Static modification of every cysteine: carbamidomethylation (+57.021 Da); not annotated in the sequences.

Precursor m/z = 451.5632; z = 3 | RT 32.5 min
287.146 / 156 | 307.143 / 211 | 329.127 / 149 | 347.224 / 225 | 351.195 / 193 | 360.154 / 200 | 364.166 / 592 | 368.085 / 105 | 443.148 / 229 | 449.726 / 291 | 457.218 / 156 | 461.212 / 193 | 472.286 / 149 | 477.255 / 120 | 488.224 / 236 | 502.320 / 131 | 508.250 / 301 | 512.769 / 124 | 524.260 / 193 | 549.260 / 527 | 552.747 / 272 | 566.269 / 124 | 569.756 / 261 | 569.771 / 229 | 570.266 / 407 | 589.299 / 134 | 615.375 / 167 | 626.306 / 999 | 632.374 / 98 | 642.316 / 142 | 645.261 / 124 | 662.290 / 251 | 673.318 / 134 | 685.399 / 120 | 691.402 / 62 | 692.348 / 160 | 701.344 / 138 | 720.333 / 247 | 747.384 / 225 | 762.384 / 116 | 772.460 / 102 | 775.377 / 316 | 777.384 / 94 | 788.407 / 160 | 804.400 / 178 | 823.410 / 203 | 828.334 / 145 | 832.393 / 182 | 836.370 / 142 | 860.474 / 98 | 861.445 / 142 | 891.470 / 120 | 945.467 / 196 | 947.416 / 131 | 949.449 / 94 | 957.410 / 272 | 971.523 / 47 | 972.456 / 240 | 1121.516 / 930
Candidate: TLFRDENLGCK
Probability correct: 90%
Close rivals: none close
PTMs: only the fixed ones | Formula: C57H93N17O19S | Theoretical neutral mass: 1351.6554 Da | Precursor error: +9.1 ppm | Share of listed intensity explained: 27% | Backbone bonds with an ion: 7 of 10 | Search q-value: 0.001 | Protein's organism: Flavobacterium johnsoniae | Stretches of unproven order: F3-D5, C10-K11
Peak annotations: y2 at 307.143, y3 at 364.166, y4 at 477.255, y9 2+ at 569.771, y10 2+ at 626.306, y6 at 720.333, b6 at 762.384, y9-NH3 at 1121.516

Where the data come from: Organism(s): Flavobacterium johnsoniae. Sample details: medium: CYE medium. Digest: trypsin. These spectra were measured on timsTOF Pro.